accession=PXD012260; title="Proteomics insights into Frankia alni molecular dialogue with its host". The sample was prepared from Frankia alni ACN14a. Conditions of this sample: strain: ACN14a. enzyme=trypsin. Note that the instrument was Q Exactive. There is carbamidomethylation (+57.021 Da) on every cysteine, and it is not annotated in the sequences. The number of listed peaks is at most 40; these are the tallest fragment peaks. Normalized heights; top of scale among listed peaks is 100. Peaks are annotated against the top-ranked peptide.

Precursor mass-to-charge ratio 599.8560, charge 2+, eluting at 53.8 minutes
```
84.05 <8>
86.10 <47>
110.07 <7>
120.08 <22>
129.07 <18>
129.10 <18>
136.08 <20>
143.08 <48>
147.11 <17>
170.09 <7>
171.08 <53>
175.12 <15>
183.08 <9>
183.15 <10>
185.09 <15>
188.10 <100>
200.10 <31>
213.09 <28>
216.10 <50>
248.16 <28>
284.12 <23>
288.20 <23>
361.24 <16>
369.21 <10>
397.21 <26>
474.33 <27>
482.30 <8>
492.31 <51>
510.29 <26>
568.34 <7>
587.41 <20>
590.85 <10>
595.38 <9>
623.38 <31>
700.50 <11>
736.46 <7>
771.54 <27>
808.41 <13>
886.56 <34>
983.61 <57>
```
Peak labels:
  147.11 y1 +K
  248.16 y2 +T
  361.24 y3 +L
  474.33 y4 +L
  587.41 y5 +I
  700.50 y6 +L
  771.54 y7 +A
  886.56 y8 +D
  983.61 y9 +P
  492.31 y9 2+
  216.10 b2 +NT
  129.10 y1-H2O
  188.10 a2
  590.85 precursor-H2O 2+
  185.09 internal-PD-CO
  213.09 internal-PD
  284.12 internal-PDA
  397.21 internal-PDAL
  510.29 internal-PDALI
  623.38 internal-PDALIL
  86.10 L/I immonium
Peptide call: NTPDALILLTK [confident]
Theoretical neutral mass: 1197.6969 Da
Mass error: +0.5 ppm
Share of listed intensity explained: 67%
Cleavages seen: 9 of 10
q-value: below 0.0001
Protein's organism: Frankia alni
Order not fixed by the main ion series: N1-T2